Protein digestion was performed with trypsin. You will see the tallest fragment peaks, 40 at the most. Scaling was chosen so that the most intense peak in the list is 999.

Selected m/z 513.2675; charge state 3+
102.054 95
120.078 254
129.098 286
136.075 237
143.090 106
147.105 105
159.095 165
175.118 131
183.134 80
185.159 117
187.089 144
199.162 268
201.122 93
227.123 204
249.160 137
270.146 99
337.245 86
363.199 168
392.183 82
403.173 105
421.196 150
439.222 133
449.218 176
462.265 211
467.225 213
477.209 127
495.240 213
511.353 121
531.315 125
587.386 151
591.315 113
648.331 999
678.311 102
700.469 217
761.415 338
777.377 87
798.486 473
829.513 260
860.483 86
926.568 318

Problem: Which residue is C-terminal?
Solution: R (arginine).

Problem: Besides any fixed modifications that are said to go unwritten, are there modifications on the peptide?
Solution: No.

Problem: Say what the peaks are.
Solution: 175.118 = y1 +R | 363.199 = y3 +ST | 462.265 = y4 +V | 591.315 = y5 +E | 648.331 = y6 +G | 761.415 = y7 +L | 860.483 = y8 +V | 392.183 = b3 +YLD | 678.311 = b6 +ASQ | 777.377 = b7 +V | 249.160 = a2 | 102.054 = immonium E | 136.075 = immonium Y

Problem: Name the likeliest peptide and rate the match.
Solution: YLDASQVLGEVSTR
Assignment confidence: confident
Another precursor seems to contribute: VPEIVLSLR, charge 2, m/z 513.32; its peaks: 587.386 = y5 | 700.469 = y6 | 829.513 = y7 | 926.568 = y8